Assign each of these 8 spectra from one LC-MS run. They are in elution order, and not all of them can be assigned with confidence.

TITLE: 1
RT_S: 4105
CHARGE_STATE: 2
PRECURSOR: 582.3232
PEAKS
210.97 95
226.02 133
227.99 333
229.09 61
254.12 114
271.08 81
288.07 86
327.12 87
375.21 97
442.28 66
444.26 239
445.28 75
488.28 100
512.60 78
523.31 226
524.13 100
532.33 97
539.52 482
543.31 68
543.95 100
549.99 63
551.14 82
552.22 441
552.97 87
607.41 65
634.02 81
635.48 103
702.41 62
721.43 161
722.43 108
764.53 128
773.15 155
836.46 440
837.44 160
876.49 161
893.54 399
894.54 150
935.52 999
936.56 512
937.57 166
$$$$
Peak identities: 444.26 is y4, 607.41 is y5 +Y, 721.43 is y6 +N, 836.46 is y7 +D, 935.52 is y8 +V, 532.33 is y9(2+) +Q, 227.99 is b2 +VQ, 327.12 is b3 +V, 442.28 is b4 +D, 523.31 is y9-H2O(2+), 702.41 is b6-NH3, 445.28 is y4 isotope, 837.44 is y7 isotope, 936.56 is y8 isotope
Top hit: VQVDNYGVLR isolated at M+1, probability 90%
PTMs: none; Formula: C51H83N15O16; Intensity explained: 49%; Backbone bonds with an ion: 6 of 9

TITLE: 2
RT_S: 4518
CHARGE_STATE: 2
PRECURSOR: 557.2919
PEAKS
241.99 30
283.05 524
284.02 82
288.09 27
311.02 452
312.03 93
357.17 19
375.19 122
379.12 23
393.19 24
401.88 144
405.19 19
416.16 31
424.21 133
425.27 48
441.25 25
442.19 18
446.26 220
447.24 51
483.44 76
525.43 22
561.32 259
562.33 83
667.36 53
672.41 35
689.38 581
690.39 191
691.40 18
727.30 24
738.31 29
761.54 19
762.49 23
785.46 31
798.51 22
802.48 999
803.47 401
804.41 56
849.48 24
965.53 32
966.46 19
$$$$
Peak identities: 288.09 is y2 +LR, 375.19 is y3 +S, 446.26 is y4 +A, 561.32 is y5 +D, 689.38 is y6 +Q, 802.48 is y7 +L, 401.88 is y7(2+), 965.53 is y8 +Y, 483.44 is y8(2+), 311.02 is b2 +FY, 424.21 is b3 +L, 667.36 is b5 +QD, 738.31 is b6 +A, 672.41 is y6-NH3, 785.46 is y7-NH3, 283.05 is a2, 425.27 is b3 isotope, 447.24 is y4 isotope, 562.33 is y5 isotope, 690.39 is y6 isotope, 803.47 is y7 isotope, 966.46 is y8 isotope
Top hit: FYLQDASLR isolated at M+1, probability 99%
PTMs: none; Formula: C51H77N13O15; Intensity explained: 89%; Backbone bonds with an ion: 7 of 8

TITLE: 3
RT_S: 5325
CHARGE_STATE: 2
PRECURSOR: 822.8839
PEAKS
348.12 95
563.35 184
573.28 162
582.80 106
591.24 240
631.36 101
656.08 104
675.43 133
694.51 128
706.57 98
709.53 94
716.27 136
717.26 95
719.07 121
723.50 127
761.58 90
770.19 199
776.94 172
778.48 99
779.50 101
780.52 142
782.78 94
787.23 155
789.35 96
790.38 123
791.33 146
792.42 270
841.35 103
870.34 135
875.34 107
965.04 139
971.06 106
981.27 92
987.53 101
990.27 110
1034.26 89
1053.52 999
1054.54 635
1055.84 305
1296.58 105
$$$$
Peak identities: 563.35 is y4, 694.51 is y5 +M, 841.35 is y6 +F, 1053.52 is y8 +PD, 1296.58 is y10 +DQ, 348.12 is b3 +AYL, 591.24 is b5 +DQ, 573.28 is b5-H2O, 1054.54 is y8 isotope
Top hit: AYLDQPDFMQM(ox)LR isolated at M+1, probability 85% or AYLDQPDFM(ox)QMLR isolated at M+1, probability 10%
Positional isomers that this scan does not fully resolve.
PTMs: oxidation on M11; Formula: C72H110N18O22S2; Intensity explained: 40%; Backbone bonds with an ion: 5 of 12

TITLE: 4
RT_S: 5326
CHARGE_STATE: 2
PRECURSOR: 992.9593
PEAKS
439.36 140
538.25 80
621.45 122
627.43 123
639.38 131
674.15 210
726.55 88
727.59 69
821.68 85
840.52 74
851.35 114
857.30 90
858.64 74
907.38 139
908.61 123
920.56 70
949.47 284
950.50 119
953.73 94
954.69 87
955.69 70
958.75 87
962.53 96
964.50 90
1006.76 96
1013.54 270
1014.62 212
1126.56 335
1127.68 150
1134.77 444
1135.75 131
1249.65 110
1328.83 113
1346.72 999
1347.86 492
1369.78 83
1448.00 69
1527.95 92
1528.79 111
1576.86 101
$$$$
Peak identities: 627.43 is y5, 726.55 is y6 +V, 1013.54 is y9 +DGD, 1126.56 is y10 +L, 1369.78 is y12 +NE, 858.64 is b8, 840.52 is b8-H2O, 1528.79 is b15-NH3, 439.36 is y3 or b4-H2O, 1527.95 is y14 or b15-H2O, 1014.62 is y9 isotope, 1127.68 is y10 isotope
Top hit: DLDLGTNELDGDVTSYEK isolated at M+1, probability 90%
PTMs: none; Formula: C83H130N20O36; Intensity explained: 27%; Backbone bonds with an ion: 5 of 17

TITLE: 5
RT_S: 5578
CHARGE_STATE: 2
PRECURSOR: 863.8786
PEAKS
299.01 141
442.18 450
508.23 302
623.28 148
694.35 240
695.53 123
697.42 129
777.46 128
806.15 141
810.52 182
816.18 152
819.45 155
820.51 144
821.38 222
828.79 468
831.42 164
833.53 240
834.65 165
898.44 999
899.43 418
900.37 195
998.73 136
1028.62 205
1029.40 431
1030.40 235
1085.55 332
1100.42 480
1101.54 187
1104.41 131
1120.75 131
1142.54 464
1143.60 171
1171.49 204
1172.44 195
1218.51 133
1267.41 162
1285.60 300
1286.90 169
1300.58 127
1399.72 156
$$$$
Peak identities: 508.23 is y3 +WFR, 623.28 is y4 +D, 694.35 is y5 +A, 898.44 is y7 +GM(ox), 1029.40 is y8 +M, 1100.42 is y9 +A, 1171.49 is y10 +A, 1300.58 is y11 +E, 1399.72 is y12 +V, 697.42 is b6, 1218.51 is b11, 299.01 is a2, 695.53 is y5 isotope, 899.43 is y7 isotope, 1030.40 is y8 isotope, 1101.54 is y9 isotope
Top hit: YYVEAAMGM(ox)ADWFR isolated at M+1, probability 99%
PTMs: oxidation on M9; Formula: C79H108N18O22S2; Intensity explained: 46%; Backbone bonds with an ion: 9 of 13

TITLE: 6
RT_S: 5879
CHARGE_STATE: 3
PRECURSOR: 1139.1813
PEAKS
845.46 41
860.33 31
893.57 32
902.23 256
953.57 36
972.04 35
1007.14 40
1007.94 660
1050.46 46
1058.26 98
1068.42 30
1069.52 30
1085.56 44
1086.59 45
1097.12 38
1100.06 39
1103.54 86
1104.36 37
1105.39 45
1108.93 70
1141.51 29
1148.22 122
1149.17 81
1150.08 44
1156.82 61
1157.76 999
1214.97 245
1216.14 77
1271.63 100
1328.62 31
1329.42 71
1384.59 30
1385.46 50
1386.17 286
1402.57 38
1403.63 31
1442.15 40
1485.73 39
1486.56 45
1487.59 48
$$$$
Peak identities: 845.46 is y7, 902.23 is y14(2+), 1007.94 is y16(2+) +PD, 1058.26 is y17(2+) +T, 1108.93 is y18(2+) +T, 1157.76 is y19(2+) +P, 1214.97 is y20(2+) +D, 1271.63 is y21(2+) +L, 1386.17 is y23(2+) +ND
Top hit: NGDGTSLNDLDPTTPDNFDRN(deam)YFTNLEVNR, probability 45% or NGDGTSLNDLDPTTPDN(deam)FDRNYFTNLEVNR, probability 20% or NGDGTSLNDLDPTTPDNFDRNYFTN(deam)LEVNR, probability 10% or NGDGTSLNDLDPTTPDNFDRNYFTNLEVN(deam)R, probability 10%
Positional isomers that this scan does not fully resolve.

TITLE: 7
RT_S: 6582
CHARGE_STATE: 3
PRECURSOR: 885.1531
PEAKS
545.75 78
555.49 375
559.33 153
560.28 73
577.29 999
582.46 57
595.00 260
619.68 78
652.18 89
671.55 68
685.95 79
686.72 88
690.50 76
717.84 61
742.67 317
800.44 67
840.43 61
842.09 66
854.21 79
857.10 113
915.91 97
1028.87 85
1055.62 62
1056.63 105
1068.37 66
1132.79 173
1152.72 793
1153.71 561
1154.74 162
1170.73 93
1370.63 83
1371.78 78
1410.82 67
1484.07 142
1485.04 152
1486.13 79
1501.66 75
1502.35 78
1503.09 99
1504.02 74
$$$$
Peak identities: 690.50 is y6, 1055.62 is y9 +PPK(carb), 1152.72 is y10 +P, 577.29 is y10(2+), 671.55 is b8, 559.33 is b12(2+), 595.00 is b13(2+) +A, 1501.66 is b16 +LSL, 582.46 is b7-H2O, 1170.73 is b13-H2O, 1370.63 is b15-H2O, 685.95 is b15-H2O(2+), 742.67 is b16-H2O(2+), 1153.71 is y10 isotope, 1371.78 is b15-H2O isotope
Top hit: LGGTASLADLM(ox)AALSLPPPK(carb)APFLSR, probability 40%

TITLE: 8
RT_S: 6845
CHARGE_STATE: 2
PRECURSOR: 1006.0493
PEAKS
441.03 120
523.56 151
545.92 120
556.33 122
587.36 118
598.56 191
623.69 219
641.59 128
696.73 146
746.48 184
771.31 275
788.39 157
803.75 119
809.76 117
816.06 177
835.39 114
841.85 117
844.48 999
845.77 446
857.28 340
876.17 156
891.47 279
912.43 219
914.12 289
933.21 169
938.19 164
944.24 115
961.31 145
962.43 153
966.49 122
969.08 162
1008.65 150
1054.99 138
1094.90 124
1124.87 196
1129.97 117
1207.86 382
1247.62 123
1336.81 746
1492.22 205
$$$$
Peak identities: 844.48 is y7, 1207.86 is y10 +SLY, 1336.81 is y11 +E, 876.17 is y14(2+) +QDK(carb), 891.47 is b7, 933.21 is b15(2+), 1247.62 is b10-NH3
Top hit: LFQDK(carb)ESLYPLLNFLK, probability 25% or (carb)-LFQDKESLYPLLNFLK, probability 5%
Positional isomers that this scan does not fully resolve.

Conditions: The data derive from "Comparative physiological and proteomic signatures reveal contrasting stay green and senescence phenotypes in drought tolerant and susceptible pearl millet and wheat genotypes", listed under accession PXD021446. Species listed for the study: Triticum aestivum and [Pennisetum] glaucum subsp. monodii. SDS/phenol protein extraction, SDS-PAGE pre-fractionation, in-gel trypsin digestion; 1 µg peptides on EASY-Spray C18 50 cm column, 90 min gradient, nESI-MS/MS on LTQ Orbitrap Elite, top-20 CID data-dependent acquisition; NSAF label-free quantification. Conditions of this sample: extract: total protein, SDS-PAGE pre-fractionated, in-gel tryptic digest. The proteins were cleaved with trypsin. Instrument: LTQ Orbitrap Elite, CID. Fragment m/z values are accurate only to about 0.5.